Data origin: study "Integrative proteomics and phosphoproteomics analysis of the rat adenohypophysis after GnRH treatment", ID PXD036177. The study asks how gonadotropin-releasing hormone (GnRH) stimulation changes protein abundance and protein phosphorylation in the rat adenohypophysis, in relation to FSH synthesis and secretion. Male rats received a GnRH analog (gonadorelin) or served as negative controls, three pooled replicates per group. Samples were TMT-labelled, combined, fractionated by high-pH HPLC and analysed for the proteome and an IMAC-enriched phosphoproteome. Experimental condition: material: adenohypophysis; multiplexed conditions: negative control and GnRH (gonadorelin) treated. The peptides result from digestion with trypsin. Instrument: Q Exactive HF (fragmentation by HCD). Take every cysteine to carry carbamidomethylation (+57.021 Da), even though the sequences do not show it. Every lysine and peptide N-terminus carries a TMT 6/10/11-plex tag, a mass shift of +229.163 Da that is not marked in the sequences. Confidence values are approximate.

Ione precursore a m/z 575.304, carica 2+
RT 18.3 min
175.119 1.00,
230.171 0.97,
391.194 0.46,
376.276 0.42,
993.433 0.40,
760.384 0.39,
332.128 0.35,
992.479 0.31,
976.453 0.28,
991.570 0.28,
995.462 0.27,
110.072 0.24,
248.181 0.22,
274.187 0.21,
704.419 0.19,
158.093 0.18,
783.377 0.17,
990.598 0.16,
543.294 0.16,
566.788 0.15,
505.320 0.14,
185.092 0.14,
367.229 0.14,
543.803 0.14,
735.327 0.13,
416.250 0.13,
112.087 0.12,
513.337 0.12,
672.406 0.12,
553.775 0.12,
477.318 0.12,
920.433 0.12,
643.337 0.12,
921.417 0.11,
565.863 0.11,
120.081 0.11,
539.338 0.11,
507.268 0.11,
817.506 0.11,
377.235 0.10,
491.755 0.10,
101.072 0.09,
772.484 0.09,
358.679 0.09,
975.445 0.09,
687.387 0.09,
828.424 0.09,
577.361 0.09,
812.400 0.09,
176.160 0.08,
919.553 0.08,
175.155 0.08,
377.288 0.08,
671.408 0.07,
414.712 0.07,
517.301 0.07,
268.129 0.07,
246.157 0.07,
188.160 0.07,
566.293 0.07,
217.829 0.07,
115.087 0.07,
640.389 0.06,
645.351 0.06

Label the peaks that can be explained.
175.119 y1
230.171 intact tag
110.072 immonium H
158.093 y1-NH3
783.377 y6
566.788 p-NH3++
367.229 b1
112.087 immonium R-NH3
643.337 b3
120.081 immonium F
507.268 y4
101.072 immonium Q
828.424 b5
414.712 b5++
566.293 p-H2O++

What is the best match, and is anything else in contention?
HFEQGFR
Estimated confidence: 85%

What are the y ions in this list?
y1, y4 and y6.